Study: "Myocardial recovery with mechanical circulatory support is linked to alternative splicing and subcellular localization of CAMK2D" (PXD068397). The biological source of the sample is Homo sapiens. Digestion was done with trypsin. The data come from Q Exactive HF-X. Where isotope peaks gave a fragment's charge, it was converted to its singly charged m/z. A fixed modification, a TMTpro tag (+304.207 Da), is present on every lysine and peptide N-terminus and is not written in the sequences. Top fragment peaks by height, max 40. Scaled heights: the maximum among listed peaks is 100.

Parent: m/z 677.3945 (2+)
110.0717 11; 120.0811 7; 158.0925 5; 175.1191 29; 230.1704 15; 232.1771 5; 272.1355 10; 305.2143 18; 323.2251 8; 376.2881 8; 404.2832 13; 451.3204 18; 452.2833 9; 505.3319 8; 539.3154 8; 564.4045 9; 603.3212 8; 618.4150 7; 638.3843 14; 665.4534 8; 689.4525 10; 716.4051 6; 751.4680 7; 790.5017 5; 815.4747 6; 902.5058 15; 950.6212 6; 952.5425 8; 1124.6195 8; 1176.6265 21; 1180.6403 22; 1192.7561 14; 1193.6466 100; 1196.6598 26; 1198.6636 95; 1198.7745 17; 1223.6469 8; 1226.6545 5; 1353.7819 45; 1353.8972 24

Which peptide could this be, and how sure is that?
FSVLGSGLNR
How sure: 99%

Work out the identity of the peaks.
175.1191 y1 +R, 603.3212 y6, 716.4051 y7 +L, 815.4747 y8 +V, 902.5058 y9 +S, 452.2833 b1 +F, 539.3154 b2 +S, 638.3843 b3 +V, 751.4680 b4 +L, 952.5425 b7 +GSG, 158.0925 y1-NH3, 272.1355 y2-NH3, 1353.7819 p, 120.0811 imm(F), 305.2143 whole tag

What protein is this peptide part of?
Immunoglobulin lambda variable 9-49 (IGLV9-49, A0A0B4J1Y8), residues 86 to 95.

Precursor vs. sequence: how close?
The error is +0.6 ppm relative to the theoretical m/z of 677.3941.